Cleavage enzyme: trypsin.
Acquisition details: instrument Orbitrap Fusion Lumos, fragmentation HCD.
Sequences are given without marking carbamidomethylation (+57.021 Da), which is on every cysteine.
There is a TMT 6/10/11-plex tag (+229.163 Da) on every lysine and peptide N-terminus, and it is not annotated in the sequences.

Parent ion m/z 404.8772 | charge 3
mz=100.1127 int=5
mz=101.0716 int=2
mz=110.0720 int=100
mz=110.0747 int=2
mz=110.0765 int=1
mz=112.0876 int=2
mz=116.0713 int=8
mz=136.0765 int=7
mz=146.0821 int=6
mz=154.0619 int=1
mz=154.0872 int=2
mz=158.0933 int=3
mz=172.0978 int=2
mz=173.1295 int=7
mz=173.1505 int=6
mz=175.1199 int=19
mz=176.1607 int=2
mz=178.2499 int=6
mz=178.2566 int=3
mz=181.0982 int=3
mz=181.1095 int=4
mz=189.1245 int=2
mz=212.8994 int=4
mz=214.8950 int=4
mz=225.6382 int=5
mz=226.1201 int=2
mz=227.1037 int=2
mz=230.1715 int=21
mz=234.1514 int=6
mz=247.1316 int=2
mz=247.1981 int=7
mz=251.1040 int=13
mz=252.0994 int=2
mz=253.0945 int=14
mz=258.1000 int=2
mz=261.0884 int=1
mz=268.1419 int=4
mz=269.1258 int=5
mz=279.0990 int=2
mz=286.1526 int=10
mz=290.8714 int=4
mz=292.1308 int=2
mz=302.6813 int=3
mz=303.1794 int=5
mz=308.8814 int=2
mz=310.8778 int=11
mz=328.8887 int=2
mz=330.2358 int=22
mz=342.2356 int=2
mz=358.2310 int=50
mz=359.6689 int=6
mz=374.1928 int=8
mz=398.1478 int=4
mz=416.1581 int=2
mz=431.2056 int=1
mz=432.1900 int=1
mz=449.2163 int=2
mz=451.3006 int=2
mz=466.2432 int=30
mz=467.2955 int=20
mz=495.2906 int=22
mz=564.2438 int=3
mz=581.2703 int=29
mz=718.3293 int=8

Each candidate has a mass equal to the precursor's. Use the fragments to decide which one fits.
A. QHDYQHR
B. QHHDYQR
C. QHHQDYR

B, namely QHHDYQR.

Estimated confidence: near certain, 99%
Matched peaks: y1 = 175.1199 | y2 = 303.1794 | y3 = 466.2432 | y4 = 581.2703 | y5 = 718.3293 | y5(2+) = 359.6689 | b1 = 358.2310 | b2 = 495.2906 | b4(2+) = 374.1928 | y1-17 = 158.0933 | y2-17 = 286.1526 | y3-17 = 449.2163 | y4-17 = 564.2438 | a1 = 330.2358 | a2 = 467.2955 | int. DY-28 = 251.1040 | int. HD = 253.0945 | int. DY = 279.0990 | int. YQ = 292.1308 | int. HDY = 416.1581 | imm(Q) = 101.0716 | imm(H) = 110.0720 | imm(R-17) = 112.0876 | imm(Y) = 136.0765 | tag ion = 230.1715